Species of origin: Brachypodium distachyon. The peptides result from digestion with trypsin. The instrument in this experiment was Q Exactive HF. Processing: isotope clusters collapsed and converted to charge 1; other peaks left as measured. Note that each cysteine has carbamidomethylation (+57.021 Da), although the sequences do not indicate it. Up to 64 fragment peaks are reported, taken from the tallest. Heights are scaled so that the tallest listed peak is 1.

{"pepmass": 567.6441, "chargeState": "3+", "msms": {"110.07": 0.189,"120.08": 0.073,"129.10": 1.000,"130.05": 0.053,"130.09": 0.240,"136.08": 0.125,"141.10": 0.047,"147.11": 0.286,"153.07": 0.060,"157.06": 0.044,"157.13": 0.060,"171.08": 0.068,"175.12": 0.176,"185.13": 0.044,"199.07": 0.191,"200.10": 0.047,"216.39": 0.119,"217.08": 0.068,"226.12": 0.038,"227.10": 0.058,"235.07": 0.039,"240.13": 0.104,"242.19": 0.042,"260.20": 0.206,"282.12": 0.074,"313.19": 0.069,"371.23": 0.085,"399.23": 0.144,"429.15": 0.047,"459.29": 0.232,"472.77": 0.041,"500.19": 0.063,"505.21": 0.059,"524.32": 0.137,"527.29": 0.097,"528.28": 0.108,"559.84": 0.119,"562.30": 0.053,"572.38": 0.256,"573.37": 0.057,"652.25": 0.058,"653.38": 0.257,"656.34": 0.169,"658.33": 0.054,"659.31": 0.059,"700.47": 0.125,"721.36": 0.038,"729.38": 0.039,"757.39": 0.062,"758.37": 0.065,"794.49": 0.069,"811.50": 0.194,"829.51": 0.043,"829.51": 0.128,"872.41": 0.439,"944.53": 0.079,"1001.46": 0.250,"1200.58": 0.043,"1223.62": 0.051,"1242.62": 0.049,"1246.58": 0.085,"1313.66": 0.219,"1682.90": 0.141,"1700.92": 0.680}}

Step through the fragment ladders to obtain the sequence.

In neutral form, the 3+ precursor at m/z 567.6441 has a mass of 1699.910 Da.

y ladder from the C-terminus, baseline water + proton = 19.018:
y1 147.11: +128.09 = K
y2 260.20: +113.09 = L/I
y4 459.29: +199.09 = possibly A + Q (order not shown)
y5 572.38: +113.09 = L/I
y6 700.47: +128.09 = K
y7 829.51: +129.04 = E
y8 944.53: +115.02 = a gap consistent with D
Step from the final y ion to the whole peptide (MH+): 756.39 = unidentified residues

b ladder from the N-terminus, baseline proton = 1.007:
b(n) 399.23: +398.22 = unidentified residues
b(n) 527.29: +128.06 = Q
b(n) 656.34: +129.05 = E
b(n) 757.39: +101.05 = T
b(n) 872.41: +115.02 = a gap consistent with D
b(n) 1001.46: +129.05 = E
b(n) 1242.62: +241.16 = possibly K + L/I, or L/I + Q (order not shown)
b(n) 1313.66: +71.04 = A
Subtracting water and the last b ion from MH+: 369.25 = unidentified residues

b 1313.66 plus y 260.20 differs from the neutral mass plus two protons by 128.07 = Q

So far the sequence reads {398.22}QET{115.02}EKLAQLK, with masses in place of the unread parts. L stands for leucine or isoleucine, which have the same mass.

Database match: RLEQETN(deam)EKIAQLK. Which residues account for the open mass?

- RLE: calculated 398.228, observed 398.22
- N(deam): calculated 115.027, observed 115.02
The whole peptide comes to 1699.910 Da, against 1699.910 measured.

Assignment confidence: near certain
Matched peaks:
- y1-18, 129.10
- y1-17, 130.09
- y1, 147.11
- y2-18, 242.19
- y2, 260.20
- internal IAQ, 313.19
- y3-17, 371.23
- b3, 399.23
- y4, 459.29
- y8(2+), 472.77
- b4, 527.29
- y5, 572.38
- b5, 656.34
- y6, 700.47
- b12(2+), 721.36
- a6, 729.38
- b6, 757.39
- y7-18, 811.50
- y7, 829.51
- b7, 872.41
- y8, 944.53
- b8, 1001.46
- b10, 1242.62
- b11, 1313.66
- prec, 1700.92